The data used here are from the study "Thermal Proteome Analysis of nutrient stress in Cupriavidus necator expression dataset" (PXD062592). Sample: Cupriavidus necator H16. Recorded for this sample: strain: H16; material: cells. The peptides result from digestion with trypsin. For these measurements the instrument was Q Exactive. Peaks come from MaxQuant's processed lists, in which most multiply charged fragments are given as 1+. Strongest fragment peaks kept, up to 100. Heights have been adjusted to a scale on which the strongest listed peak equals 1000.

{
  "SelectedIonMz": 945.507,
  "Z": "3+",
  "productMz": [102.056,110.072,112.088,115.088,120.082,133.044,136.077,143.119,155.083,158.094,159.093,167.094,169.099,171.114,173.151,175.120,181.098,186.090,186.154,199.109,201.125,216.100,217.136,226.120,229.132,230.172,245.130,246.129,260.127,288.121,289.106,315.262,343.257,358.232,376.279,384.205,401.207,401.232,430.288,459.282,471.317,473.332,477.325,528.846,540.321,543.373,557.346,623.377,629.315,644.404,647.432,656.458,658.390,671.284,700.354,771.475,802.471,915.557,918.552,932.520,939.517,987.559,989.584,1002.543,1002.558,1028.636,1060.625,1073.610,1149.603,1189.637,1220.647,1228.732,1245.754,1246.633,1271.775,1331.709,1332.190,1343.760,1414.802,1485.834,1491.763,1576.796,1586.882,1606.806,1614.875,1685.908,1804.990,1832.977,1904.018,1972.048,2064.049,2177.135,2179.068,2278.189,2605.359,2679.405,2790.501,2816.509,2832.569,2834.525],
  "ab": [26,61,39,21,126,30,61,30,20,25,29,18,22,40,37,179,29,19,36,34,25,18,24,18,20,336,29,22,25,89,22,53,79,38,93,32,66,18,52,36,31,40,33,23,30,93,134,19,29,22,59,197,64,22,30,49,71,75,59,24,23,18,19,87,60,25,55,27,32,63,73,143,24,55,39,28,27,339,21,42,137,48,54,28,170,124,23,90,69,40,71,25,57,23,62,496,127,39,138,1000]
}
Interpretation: (tmt)-LSLLPFRGDDAAEAFAC(cam)ITPTLAR [0.99]
Chemical formula: C124[13C]4H205N32[15N]O37S
Intensity explained: 60%
Stretches of unproven order: P5-R7, G8-D9, P20-A23
Interpreted peaks: y1 +R 175.12, y5 557.35, y6 +T 658.39, y7 +I 771.48, y9 +AC(cam) 1002.54, y10 +F 1149.60, y11 +A 1220.65, y14 +AAE 1491.76, y15 +D 1606.81, y20 2179.07, y23++ +SLL 1246.63, b1 +(tmt)-L 343.26, b2 +S 430.29, b3 +L 543.37, b4 +L 656.46, b7++ +PFR 528.85, b9 +GD 1228.73, b10 +D 1343.76, b11 +A 1414.80, b12 +A 1485.83, b13 +E 1614.88, b14 +A 1685.91, b15 +F 1832.98, b16 +A 1904.02, b17 +C(cam) 2064.05, b18 +I 2177.14, b19 +T 2278.19, y1-NH3 158.09, y2-NH3 229.13, y5-NH3 540.32, a1 315.26, a13 1586.88, a15 1804.99, p-H2O+++ 939.52, p 2834.53, int PFR 401.23, imm E 102.06, imm R-NH3 112.09, imm F 120.08, imm C(cam) 133.04, cleaved tag 230.17